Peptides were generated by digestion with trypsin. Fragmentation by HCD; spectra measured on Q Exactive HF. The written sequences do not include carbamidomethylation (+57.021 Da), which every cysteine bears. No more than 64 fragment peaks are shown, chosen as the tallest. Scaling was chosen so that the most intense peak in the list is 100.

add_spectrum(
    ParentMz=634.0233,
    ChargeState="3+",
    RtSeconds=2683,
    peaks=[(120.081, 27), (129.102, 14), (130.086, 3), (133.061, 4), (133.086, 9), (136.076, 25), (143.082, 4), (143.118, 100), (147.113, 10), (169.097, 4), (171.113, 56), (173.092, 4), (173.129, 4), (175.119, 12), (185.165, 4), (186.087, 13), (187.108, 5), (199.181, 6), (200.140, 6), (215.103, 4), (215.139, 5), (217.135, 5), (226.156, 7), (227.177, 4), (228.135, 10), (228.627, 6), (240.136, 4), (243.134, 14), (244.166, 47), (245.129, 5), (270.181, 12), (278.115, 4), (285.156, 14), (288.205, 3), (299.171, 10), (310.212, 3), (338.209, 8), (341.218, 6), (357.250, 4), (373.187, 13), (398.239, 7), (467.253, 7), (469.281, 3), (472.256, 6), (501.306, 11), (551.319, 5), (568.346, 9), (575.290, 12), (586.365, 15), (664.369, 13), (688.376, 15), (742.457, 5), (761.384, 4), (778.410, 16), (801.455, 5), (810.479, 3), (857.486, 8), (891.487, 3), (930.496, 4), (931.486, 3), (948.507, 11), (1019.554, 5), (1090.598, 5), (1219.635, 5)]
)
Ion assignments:
a2	143.12
b2	171.11
y2	244.17
Y immonium	136.08
y7	778.41
int. VAN	285.16
int. LE	243.13
y1-H2O	129.10
y6	664.37
int. AN	186.09
b3	270.18
y9	948.51
y5	501.31
y1	147.11
int. ANL	299.17
int. NL	228.14
b6	568.35
y2-H2O	226.16
int. VANL	398.24
int. NL-CO	200.14
b4	341.22
int. LL-CO	199.18
y10	1019.55
y11	1090.60
b6-NH3	551.32
int. LE-CO	215.14
y12	1219.64
y3	357.25
int. AA	143.08
int. NY	278.12
y9-H2O	930.50
y7-NH3	761.38
int. LL	227.18
y1-NH3	130.09
b8	810.48
y8	891.49
y9-NH3	931.49
Candidate peptides: {"AVVANLLEAAGLNYGSLPK": "almost certain"}
PTMs: none | Chemical formula: C86H142N22O26 | Theoretical neutral mass: 1899.0466 Da | Explained intensity: 71% | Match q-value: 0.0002 | Precursor neutral mass: 1899.048 Da